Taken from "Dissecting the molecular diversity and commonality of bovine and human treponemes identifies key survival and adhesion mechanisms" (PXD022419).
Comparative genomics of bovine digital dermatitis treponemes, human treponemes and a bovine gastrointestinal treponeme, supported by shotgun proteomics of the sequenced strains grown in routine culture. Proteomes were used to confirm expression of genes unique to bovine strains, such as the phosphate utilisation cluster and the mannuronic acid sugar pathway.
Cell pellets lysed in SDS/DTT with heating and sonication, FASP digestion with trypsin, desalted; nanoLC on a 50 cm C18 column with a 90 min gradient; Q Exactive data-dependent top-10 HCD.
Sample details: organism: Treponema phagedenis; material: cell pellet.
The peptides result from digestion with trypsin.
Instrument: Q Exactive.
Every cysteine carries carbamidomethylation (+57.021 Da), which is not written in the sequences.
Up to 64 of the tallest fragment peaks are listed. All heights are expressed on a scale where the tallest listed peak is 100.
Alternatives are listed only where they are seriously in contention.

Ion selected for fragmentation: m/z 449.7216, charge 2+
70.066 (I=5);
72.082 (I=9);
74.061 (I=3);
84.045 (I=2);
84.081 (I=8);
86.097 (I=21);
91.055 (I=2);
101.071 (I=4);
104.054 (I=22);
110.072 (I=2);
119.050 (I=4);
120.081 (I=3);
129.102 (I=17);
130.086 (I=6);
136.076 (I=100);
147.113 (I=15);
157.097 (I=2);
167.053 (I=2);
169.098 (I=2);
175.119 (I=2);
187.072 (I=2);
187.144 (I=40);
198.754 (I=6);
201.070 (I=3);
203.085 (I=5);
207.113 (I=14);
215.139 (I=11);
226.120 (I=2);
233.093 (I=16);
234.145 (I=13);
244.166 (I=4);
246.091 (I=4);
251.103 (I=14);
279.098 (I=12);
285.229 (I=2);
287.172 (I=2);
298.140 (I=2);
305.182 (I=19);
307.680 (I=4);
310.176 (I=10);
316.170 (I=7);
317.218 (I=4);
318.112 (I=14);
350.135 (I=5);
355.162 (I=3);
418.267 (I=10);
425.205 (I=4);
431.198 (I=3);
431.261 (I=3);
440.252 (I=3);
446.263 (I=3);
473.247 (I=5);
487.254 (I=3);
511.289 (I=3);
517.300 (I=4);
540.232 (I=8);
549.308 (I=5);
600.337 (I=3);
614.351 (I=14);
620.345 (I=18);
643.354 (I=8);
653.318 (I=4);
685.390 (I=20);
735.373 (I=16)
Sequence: YDAMIASK
Chance of being right: 99%
Other contenders: none
Modified residues: none; Molecular formula: C39H63N9O13S; Matched intensity: 57%; Bonds covered: 7 of 7; Source protein: Outer membrane protein (FUT82_11225, A0A0B7GUJ8); Residues: 87-94
Fragment annotation: {"imm. K-NH3": 84.081, "imm. L/I": 86.097, "imm. M": 104.054, "y1-H2O": 129.102, "y1-NH3": 130.086, "imm. Y": 136.076, "y1": 147.113, "internal DA": 187.072, "internal AM": 203.085, "y2": 234.145, "a2": 251.103, "b2": 279.098, "y3-H2O": 287.172, "y3": 305.182, "internal AMI": 316.170, "internal DAM": 318.112, "b3": 350.135, "y4": 418.267, "internal DAMI": 431.198, "y5": 549.308, "y6": 620.345, "y7": 735.373}
Further peaks fit a co-eluting peptide: TIAPAEGLK (2+), giving b2 215.139, y3 317.218, y4 446.263, y5 517.300, y6 614.351, y7 685.390